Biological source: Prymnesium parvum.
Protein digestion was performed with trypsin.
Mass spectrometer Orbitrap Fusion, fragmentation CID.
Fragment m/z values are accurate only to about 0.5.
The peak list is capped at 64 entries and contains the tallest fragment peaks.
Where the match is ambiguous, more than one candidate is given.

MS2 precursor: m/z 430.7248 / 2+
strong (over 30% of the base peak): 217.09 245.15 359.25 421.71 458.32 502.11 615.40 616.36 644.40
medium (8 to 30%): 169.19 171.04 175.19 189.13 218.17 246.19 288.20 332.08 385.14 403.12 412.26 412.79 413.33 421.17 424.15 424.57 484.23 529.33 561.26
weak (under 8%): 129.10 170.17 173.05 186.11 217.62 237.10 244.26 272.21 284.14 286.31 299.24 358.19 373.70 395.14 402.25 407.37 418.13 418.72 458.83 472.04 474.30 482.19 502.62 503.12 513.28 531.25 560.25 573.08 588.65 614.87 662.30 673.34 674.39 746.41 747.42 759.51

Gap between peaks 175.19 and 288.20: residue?
Peak-to-peak difference 113.01; matches leucine or isoleucine (L/I), residue mass 113.08.

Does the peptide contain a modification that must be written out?
Nope.

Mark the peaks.
175.19 -> y1; 288.20 -> y2; 359.25 -> y3; 458.32 -> y4; 529.33 -> y5; 644.40 -> y6; 217.09 -> b2; 332.08 -> b3; 403.12 -> b4; 502.11 -> b5; 385.14 -> b4-H2O; 484.23 -> b5-H2O; 189.13 -> a2; 421.71 -> precursor-H2O^2+

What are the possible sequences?
TDDAVALR
Match probability: 0.99

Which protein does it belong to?
Glycerophosphocholine acyltransferase 1 (AB1Y20_018200, A0AB34JP98), residues 167 to 174.

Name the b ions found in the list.
b2, b3, b4 and b5.